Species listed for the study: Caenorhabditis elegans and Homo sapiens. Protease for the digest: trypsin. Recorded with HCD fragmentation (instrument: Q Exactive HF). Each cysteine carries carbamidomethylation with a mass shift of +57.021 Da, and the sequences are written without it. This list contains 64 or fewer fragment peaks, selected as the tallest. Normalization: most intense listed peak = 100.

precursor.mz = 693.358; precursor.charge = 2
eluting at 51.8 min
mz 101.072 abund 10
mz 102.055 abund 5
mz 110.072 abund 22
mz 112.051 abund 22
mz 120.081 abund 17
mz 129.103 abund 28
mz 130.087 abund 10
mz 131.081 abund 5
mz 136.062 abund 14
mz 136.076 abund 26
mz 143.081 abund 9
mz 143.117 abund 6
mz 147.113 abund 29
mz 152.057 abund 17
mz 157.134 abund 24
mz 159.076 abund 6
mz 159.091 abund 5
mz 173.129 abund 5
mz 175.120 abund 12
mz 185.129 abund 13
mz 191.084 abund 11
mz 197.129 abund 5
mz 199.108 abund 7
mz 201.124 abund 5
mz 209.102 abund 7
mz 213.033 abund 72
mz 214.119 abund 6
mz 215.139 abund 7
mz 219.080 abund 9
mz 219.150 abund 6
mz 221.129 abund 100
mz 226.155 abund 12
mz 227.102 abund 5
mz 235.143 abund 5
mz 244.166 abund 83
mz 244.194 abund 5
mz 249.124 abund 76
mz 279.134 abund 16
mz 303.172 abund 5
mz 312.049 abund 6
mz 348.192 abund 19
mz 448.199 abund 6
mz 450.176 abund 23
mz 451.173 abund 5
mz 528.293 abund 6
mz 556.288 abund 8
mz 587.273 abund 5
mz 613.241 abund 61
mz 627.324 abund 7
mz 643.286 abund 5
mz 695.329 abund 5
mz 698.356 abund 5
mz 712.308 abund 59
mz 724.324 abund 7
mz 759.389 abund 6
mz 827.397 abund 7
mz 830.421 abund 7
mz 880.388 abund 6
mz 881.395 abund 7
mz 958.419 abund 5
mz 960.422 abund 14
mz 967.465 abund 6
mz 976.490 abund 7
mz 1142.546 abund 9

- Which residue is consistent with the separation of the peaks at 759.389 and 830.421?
  Observed 71.032, residue mass 71.037, matched to alanine (A).

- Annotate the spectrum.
  147.113 -> y1+, 244.166 -> y2+, 759.389 -> y7+, 830.421 -> y8+, 185.129 -> b2+, 348.192 -> b3+, 556.288 -> b5+, 627.324 -> b6+, 698.356 -> b7+, 827.397 -> b8+, 1142.546 -> b11+, 129.103 -> y1-H2O+, 130.087 -> y1-NH3+, 226.155 -> y2-H2O+, 157.134 -> a2+, 528.293 -> a5+, 102.055 -> immonium E, 110.072 -> immonium H, 136.076 -> immonium Y

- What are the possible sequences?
  AIYAHAAEISDPK (almost certain, 99%)

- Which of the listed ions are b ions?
  b2, b3, b5, b6, b7, b8 and b11.